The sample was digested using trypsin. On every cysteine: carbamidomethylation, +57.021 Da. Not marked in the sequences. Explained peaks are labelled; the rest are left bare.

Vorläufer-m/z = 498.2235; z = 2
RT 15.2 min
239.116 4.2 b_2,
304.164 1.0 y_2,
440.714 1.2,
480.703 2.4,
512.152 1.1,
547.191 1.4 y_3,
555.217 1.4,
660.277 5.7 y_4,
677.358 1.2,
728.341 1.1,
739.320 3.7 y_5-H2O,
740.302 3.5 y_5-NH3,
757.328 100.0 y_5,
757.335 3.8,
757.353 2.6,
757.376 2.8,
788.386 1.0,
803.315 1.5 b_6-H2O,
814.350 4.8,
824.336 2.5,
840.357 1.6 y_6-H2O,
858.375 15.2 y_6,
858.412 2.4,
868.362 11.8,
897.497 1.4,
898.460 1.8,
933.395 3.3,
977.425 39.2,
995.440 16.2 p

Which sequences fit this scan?
HTPLY[Phospho]ER - high, 99%

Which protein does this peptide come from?
Constitutive coactivator of PPAR-gamma-like protein 1 (FAM120A, Q9NZB2), residues 427 to 433 (not unique: other genes encoding it, 1).

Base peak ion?
m/z 757.328: y_5, the last 5 residues (PLYER), charge 1+.

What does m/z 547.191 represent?
m/z 547.191 represents y_3, namely the last 3 residues (YER), charge 1+.

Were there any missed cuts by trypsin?
No.